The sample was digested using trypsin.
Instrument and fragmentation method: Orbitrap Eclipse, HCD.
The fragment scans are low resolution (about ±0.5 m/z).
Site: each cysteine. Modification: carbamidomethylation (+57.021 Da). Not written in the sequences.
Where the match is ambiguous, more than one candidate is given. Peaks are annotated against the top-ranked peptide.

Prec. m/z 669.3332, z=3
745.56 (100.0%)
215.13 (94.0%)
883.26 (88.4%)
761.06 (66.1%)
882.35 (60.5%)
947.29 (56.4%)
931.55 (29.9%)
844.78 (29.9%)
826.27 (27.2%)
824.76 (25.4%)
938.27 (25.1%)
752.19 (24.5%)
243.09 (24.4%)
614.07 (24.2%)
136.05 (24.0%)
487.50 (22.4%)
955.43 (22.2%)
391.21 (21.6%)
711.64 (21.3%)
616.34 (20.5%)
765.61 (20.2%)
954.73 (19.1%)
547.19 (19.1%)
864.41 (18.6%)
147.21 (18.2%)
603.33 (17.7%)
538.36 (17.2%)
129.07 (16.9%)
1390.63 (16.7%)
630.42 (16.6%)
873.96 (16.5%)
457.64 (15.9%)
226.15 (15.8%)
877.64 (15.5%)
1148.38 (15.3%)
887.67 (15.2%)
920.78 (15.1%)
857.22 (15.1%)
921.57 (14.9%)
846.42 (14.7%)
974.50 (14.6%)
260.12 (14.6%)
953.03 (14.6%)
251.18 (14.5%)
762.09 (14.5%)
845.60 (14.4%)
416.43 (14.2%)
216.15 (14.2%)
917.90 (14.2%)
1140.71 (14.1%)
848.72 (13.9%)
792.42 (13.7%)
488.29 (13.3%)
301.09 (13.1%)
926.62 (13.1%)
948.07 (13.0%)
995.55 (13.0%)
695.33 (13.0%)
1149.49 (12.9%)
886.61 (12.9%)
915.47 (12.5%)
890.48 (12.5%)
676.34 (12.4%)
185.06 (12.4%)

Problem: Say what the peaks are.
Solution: Imm-Y 136.05; y1 147.21; a2 215.13; b2 243.09; y2 260.12; y5 616.34; y6 745.56; y7 844.78; y7 iso1 845.60; y14++ 882.35; y15++ 947.29; b11 1390.63

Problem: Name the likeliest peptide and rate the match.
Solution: LEDENNRYQVELENLK, very high